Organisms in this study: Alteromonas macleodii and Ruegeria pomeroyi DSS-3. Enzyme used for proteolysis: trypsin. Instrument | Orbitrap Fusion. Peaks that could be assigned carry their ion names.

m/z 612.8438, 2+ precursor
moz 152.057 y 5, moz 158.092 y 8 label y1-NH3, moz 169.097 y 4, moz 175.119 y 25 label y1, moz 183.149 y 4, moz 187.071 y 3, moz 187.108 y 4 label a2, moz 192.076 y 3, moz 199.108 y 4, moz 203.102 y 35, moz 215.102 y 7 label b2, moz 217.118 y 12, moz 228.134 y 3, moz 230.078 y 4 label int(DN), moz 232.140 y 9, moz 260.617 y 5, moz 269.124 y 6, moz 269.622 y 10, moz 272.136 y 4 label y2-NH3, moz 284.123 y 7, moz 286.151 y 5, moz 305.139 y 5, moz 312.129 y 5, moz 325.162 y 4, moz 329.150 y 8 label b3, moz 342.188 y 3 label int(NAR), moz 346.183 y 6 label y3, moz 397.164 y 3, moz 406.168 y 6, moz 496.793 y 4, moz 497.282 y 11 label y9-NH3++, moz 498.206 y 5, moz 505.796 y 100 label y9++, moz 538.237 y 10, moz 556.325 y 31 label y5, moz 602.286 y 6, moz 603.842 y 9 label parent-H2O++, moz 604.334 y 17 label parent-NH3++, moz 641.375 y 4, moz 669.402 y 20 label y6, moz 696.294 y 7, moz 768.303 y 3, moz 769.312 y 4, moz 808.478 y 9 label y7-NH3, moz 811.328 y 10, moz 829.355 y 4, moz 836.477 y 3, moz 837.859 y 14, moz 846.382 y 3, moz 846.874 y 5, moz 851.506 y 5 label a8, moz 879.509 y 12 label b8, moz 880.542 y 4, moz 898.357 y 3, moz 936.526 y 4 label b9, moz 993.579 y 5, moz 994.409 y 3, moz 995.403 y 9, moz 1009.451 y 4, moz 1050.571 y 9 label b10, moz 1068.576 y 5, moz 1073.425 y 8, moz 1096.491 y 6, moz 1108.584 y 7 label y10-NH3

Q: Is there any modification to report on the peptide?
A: No modification to report.

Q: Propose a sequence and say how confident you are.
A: VDNARLPIGNR
Confidence: 99%
Other candidates: nothing close

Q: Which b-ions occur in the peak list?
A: b2, b3, b8, b9 and b10.

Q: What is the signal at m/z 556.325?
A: Ion y5 is the peak at m/z 556.325: the last 5 residues (PIGNR), charge 1+.

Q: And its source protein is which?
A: NADH-quinone oxidoreductase (nuoG, Q5LPS5, Ruegeria pomeroyi), residues 347 to 357.

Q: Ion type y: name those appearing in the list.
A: y1, y3, y5, y6 and y9.